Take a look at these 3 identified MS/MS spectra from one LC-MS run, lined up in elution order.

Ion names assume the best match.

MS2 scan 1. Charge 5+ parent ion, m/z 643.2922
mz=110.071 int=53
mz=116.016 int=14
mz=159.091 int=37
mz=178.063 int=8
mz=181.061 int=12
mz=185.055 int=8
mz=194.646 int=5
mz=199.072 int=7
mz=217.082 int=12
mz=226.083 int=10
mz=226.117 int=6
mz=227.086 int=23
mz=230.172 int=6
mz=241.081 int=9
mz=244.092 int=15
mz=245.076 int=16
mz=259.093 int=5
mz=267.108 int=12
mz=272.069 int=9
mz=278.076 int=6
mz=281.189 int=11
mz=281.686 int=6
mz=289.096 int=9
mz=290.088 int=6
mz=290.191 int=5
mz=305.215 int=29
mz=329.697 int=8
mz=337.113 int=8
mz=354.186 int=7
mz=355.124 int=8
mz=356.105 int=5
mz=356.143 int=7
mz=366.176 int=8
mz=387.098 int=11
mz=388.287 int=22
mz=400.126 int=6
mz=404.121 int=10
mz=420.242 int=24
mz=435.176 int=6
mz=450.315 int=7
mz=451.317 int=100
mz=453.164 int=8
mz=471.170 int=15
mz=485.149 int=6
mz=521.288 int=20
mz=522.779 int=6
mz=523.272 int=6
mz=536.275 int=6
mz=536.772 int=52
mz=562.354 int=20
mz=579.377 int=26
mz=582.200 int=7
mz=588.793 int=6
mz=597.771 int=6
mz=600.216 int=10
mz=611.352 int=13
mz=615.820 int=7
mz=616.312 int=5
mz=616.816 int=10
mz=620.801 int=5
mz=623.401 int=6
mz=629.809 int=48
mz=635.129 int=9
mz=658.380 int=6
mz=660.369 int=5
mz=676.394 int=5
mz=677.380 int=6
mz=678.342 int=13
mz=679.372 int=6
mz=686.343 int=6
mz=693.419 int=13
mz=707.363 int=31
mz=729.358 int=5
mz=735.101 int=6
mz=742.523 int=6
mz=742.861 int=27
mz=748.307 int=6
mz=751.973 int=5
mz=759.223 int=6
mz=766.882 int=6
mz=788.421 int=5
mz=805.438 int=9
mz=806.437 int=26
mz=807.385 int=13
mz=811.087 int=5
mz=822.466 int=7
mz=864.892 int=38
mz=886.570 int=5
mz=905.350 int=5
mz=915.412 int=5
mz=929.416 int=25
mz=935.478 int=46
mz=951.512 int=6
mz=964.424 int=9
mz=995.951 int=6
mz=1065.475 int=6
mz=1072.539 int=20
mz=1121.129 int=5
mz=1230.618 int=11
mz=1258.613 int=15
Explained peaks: 110.071: Imm-H, 159.091: Imm-W, 217.082: internal ED-28, 241.081: internal EE-18, 244.092: internal QD, 245.076: internal ED, 259.093: internal EE, 267.108: internal EH, 289.096: internal C[Carbamidomethyl]Q, 290.191: y2^2, 305.215: cleaved tag, 356.143: internal PEE, 366.176: internal VEH, 404.121: internal C[Carbamidomethyl]QD, 420.242: b1, 451.317: y1, 471.170: internal PEED, 521.288: b2, 536.772: b6^2, 562.354: y2-17, 579.377: y2, 588.793: y7-18^2, 600.216: internal PEEDE, 620.801: b7-18^2, 629.809: b7^2, 676.394: y3-17, 678.342: b8^2, 679.372: a3, 693.419: y3, 707.363: b3, 742.861: b9^2, 788.421: b4-18, 805.438: y4-17, 806.437: b4, 807.385: b10^2, 822.466: y4, 864.892: b11^2, 929.416: b12^2, 935.478: b5, 951.512: y5, 1072.539: b6, 1230.618: a7, 1258.613: b7
Sequence: [TMTpro]-DTWVEHWPEEDEC[Carbamidomethyl]QDEENQK[TMTpro] picked at isotope +1
Probability correct: 99%
Alternative assignments: none found
Formula: C125[13C]14H201N31[15N]4O50S
Monoisotopic mass: 3210.4333 Da
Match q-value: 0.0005

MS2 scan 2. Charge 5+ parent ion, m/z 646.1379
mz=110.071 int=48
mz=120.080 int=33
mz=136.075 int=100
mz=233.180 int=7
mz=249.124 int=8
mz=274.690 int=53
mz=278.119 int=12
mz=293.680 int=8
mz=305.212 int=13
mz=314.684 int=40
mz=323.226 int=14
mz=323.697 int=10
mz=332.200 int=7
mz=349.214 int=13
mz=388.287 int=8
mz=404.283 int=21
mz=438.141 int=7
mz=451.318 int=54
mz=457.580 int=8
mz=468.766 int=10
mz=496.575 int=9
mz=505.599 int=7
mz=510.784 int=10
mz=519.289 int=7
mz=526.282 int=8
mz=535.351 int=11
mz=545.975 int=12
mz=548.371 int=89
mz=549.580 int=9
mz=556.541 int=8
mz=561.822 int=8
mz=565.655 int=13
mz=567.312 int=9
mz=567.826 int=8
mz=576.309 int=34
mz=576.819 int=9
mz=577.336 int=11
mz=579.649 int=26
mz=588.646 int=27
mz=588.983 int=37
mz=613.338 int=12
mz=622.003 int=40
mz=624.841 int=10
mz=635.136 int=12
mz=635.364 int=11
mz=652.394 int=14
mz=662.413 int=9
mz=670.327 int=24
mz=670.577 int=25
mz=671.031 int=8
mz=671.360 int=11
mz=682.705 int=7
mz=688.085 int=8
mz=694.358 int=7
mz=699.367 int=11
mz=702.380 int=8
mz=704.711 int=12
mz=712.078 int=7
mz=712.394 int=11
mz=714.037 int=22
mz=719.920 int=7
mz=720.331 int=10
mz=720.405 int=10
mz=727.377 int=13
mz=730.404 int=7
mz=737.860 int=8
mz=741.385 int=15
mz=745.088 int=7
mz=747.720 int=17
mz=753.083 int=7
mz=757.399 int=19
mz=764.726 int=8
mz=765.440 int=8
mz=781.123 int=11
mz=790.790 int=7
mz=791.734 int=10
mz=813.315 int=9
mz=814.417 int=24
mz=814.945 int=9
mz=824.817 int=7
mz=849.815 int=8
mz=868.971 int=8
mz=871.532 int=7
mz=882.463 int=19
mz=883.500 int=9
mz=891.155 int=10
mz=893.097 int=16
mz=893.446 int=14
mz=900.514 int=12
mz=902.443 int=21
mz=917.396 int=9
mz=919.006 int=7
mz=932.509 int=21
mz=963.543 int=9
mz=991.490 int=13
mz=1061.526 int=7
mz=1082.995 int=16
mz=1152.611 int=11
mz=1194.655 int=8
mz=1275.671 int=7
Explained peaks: 110.071: Imm-H, 120.080: Imm-F, 136.075: Imm-Y, 274.690: y2^2, 305.212: cleaved tag, 404.283: b1, 438.141: internal C[Carbamidomethyl]YN, 451.318: y1, 519.289: b6^2, 548.371: y2, 567.312: b7-18^2, 576.309: b7^2, 588.646: b12^3, 588.983: b12^3 iso1, 624.841: b8^2, 652.394: b3, 662.413: y3, 757.399: b10^2, 882.463: b12^2, 893.097: b19^3, 900.514: b5, 1061.526: b15-17^2
Sequence: [TMTpro]-VFTFTHNPHQLHVFETC[Carbamidomethyl]YNPK[TMTpro] picked at isotope +2
Probability correct: 99%
Alternative assignments: none found
Formula: C137[13C]14H220N34[15N]4O38S
Monoisotopic mass: 3223.6523 Da
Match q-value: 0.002

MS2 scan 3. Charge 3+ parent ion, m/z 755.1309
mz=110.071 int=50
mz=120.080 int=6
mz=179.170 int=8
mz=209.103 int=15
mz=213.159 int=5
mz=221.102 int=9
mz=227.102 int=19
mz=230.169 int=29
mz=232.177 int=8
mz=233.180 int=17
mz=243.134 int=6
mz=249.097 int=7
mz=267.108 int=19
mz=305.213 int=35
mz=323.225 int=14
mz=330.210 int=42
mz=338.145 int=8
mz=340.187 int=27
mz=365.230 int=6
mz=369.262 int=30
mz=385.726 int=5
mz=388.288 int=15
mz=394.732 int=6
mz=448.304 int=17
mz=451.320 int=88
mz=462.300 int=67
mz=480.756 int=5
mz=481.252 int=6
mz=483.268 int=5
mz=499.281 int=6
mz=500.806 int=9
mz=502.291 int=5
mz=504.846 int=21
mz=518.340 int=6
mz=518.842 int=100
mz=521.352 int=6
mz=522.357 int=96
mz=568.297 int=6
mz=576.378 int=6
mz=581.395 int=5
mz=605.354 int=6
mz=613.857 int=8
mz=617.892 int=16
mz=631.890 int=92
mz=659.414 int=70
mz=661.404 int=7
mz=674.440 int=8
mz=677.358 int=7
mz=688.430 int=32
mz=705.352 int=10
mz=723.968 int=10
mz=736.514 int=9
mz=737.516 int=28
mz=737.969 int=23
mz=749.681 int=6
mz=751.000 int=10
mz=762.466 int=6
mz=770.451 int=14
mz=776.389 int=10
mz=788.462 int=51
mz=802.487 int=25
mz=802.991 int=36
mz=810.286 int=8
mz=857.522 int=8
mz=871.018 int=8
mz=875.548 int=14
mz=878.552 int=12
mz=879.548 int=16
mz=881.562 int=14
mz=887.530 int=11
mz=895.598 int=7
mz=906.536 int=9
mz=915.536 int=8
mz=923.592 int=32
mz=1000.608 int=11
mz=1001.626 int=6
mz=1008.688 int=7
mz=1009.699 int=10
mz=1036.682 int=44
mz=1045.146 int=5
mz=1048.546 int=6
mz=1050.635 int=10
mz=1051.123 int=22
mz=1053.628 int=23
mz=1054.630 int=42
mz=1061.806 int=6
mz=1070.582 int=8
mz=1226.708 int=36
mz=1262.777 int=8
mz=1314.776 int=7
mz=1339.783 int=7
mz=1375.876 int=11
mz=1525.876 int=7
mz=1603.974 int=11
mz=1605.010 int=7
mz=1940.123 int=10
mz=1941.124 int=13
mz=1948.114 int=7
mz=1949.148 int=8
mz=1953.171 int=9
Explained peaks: 110.071: Imm-H, 209.103: internal HA, 213.159: internal LV, 227.102: internal PE, 243.134: internal EL, 249.097: internal EH-18, 267.108: internal EH, 305.213: cleaved tag, 330.210: y3^2, 338.145: internal EHA, 340.187: internal LPE, 369.262: b1^2, 385.726: y4-18^2, 394.732: y4^2, 451.320: y1, 462.300: b2^2, 500.806: y6^2, 518.842: b3^2, 522.357: y2, 568.297: internal PELVE, 605.354: y8-17^2, 613.857: y8^2, 631.890: b5^2, 659.414: y3, 661.404: y9-18^2, 688.430: b6^2, 705.352: internal PELVEH, 737.516: b1, 737.969: b7^2, 770.451: y4-18, 788.462: y4, 802.487: b8^2, 802.991: b8^2 iso1, 871.018: b9^2, 887.530: y5, 895.598: a2, 906.536: b10^2, 923.592: b2, 1000.608: y6, 1008.688: a3, 1009.699: a3 iso1, 1036.682: b3, 1226.708: y8, 1262.777: b5, 1339.783: y9, 1375.876: b6, 1525.876: y10, 1603.974: b8
Sequence: [TMTpro]-K[TMTpro]WLPELVEHAK[TMTpro] picked at isotope +1
Probability correct: 99%
Alternative assignments: none found
Formula: C88[13C]21H175N19[15N]6O25
Monoisotopic mass: 2261.3718 Da
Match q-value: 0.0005

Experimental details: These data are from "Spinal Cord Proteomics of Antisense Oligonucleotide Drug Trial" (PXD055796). The sample analysed here came from Homo sapiens. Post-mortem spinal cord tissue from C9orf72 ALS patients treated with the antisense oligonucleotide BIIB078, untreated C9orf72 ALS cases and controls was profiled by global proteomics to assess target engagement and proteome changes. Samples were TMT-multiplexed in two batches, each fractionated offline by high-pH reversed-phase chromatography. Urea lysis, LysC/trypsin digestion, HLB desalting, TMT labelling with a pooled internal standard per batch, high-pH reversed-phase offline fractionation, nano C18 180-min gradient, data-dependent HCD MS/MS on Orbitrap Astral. Recorded for this sample: run type: fraction series; material: spinal cord tissue; extract: high-pH reversed-phase peptide fraction; fraction: 28. Proteolysis was carried out with trypsin. Acquisition details: instrument Orbitrap Astral, fragmentation HCD.